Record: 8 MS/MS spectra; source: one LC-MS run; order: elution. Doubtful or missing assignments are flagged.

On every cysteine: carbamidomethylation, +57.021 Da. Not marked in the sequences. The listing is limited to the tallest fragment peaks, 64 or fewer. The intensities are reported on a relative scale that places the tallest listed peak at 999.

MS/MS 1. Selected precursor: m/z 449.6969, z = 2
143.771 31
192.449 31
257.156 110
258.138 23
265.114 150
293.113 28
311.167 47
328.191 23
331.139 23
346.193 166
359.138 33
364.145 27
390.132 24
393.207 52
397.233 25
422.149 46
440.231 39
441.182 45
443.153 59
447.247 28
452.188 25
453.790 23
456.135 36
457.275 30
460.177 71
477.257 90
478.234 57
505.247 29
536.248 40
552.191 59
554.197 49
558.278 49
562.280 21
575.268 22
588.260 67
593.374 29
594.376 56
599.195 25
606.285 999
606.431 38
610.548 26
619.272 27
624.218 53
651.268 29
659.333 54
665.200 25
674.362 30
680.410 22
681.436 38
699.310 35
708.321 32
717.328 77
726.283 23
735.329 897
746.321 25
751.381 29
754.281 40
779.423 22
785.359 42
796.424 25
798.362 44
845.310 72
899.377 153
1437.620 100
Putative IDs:
1) YEEMAQK | 0.75
Ions assigned:
- y2-NH3, 258.138
- a2, 265.114
- b2, 293.113
- int. MAQ, 331.139
- int. EEM, 390.132
- b3, 422.149
- prec-NH3 2+, 441.182
- y4, 477.257
- y5, 606.285
- b5, 624.218
- y6-H2O, 717.328
- y6, 735.329

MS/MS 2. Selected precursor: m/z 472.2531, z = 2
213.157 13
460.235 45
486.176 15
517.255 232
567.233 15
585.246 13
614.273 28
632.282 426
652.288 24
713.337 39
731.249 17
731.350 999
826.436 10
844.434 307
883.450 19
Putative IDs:
1) VLVDGPSEK | 0.99
Modifications: none
Organism: Periconia digitata
Ions assigned:
- b2, 213.157
- y4, 460.235
- y5, 517.255
- y6-H2O, 614.273
- y6, 632.282
- y7-H2O, 713.337
- y7, 731.350
- y8, 844.434

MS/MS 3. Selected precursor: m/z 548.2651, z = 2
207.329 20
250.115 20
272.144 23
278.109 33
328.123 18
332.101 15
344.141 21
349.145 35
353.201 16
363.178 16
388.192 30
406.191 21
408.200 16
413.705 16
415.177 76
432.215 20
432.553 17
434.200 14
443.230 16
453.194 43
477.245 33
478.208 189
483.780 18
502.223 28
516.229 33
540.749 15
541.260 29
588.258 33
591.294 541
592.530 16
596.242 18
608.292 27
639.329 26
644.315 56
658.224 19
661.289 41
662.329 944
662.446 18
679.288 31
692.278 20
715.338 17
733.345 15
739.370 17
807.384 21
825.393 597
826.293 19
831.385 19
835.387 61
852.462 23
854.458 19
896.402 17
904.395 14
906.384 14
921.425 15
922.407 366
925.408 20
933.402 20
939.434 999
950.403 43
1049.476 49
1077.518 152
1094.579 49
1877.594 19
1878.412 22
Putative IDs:
1) GVNYALDDTK | 0.99
Modifications: none
Organism: Periconia digitata
Ions assigned:
- int. NY-CO, 250.115
- int. NY, 278.109
- int. LDD, 344.141
- int. NYA, 349.145
- int. ALDD, 415.177
- b4, 434.200
- y4, 478.208
- y5, 591.294
- y6-H2O, 644.315
- y6, 662.329
- b7-H2O, 715.338
- b7, 733.345
- y7-H2O, 807.384
- y7, 825.393
- y8-H2O, 921.425
- y8-NH3, 922.407
- y8, 939.434

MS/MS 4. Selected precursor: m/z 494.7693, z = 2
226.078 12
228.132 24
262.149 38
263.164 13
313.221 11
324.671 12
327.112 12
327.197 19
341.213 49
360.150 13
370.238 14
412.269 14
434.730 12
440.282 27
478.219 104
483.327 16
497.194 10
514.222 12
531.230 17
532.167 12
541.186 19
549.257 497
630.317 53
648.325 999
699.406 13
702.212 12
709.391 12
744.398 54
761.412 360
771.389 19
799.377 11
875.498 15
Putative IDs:
1) GGIIVATDSR | 0.99
Modifications: none
Organism: Periconia digitata
Ions assigned:
- b3, 228.132
- y2, 262.149
- a4, 313.221
- y6 2+, 324.671
- b4, 341.213
- y3-NH3, 360.150
- b5, 440.282
- y4, 478.219
- y5, 549.257
- y6-H2O, 630.317
- y6, 648.325
- b8-H2O, 709.391
- y7, 761.412

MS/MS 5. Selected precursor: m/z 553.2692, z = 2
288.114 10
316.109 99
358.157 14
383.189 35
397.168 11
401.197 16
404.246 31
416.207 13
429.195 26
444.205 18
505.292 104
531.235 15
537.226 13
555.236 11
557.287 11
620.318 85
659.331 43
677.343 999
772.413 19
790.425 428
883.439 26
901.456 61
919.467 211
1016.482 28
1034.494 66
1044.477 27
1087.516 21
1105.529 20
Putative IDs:
1) ADELGDTGLSK | 0.99
Modifications: none
Organism: Periconia digitata
Ions assigned:
- a3, 288.114
- b3, 316.109
- int. DEL, 358.157
- a4, 401.197
- y4, 404.246
- b4, 429.195
- y5, 505.292
- y6, 620.318
- y7-H2O, 659.331
- y7, 677.343
- y8-H2O, 772.413
- y8, 790.425
- y9-H2O, 901.456
- y9, 919.467
- y10-H2O, 1016.482
- y10, 1034.494
- prec, 1105.529

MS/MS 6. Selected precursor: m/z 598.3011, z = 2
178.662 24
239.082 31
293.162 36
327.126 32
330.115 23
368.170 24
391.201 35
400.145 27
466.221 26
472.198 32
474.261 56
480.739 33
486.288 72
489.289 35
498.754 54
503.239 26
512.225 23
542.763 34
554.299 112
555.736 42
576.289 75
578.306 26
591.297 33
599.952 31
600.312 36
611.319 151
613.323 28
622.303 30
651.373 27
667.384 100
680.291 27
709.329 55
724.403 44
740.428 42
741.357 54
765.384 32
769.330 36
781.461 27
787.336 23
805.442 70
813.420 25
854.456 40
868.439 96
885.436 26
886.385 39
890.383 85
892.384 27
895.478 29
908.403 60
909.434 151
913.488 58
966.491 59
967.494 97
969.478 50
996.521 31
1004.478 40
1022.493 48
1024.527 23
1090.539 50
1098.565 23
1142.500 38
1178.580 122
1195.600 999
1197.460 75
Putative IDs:
1) DLDQIHADLR | 0.90
Modifications: none
Organism: Periconia digitata
Ions assigned:
- b4, 472.198
- y4, 474.261
- y5, 611.319
- y6, 724.403
- b8-H2O, 890.383
- b8, 908.403
- y8, 967.494
- prec, 1195.600

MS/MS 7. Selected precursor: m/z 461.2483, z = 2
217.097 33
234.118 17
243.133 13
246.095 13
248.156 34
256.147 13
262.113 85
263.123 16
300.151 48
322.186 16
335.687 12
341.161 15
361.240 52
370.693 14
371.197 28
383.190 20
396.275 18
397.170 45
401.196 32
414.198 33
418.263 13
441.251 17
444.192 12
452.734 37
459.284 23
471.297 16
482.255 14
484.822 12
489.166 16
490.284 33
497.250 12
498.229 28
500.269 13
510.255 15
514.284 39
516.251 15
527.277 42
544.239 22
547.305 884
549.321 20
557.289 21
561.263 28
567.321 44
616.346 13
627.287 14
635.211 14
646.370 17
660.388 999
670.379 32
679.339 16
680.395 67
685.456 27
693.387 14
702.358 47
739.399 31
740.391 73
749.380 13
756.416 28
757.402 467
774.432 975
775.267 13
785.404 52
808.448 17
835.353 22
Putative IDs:
1) FNIGEITK | 0.99
Modifications: none
Organism: Periconia digitata
Ions assigned:
- int. EI, 243.133
- y2, 248.156
- int. IGE, 300.151
- y6-NH3 2+, 322.186
- y3, 361.240
- int. NIGE, 414.198
- y4, 490.284
- b5-NH3, 544.239
- y5, 547.305
- b5, 561.263
- y6, 660.388
- y7-H2O, 756.416
- y7-NH3, 757.402
- y7, 774.432

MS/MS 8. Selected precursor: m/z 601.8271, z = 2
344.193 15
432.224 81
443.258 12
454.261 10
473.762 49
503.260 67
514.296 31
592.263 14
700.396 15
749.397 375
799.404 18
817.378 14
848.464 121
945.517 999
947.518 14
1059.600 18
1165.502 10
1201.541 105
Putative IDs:
1) SGIPVFVAPMGK | 0.90
Modifications: none
Organism: Periconia digitata
Ions assigned:
- int. PVF, 344.193
- y4, 432.224
- b5, 454.261
- y5, 503.260
- int. PVFVA, 514.296
- b7, 700.396
- y7, 749.397
- y8, 848.464
- y9, 945.517

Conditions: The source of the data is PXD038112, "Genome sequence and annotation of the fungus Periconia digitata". The sample analysed here came from Periconia digitata. Proteomic data were generated to support genome annotation of the fungus Periconia digitata, grown in several liquid media. Mycelium proteins were extracted sequentially with different buffers and analysed by LC-MS/MS. Sample details: strain: Y3 (CNCM I-4278); material: mycelium. Digestion of the proteins employed trypsin. Source instrument: timsTOF Pro.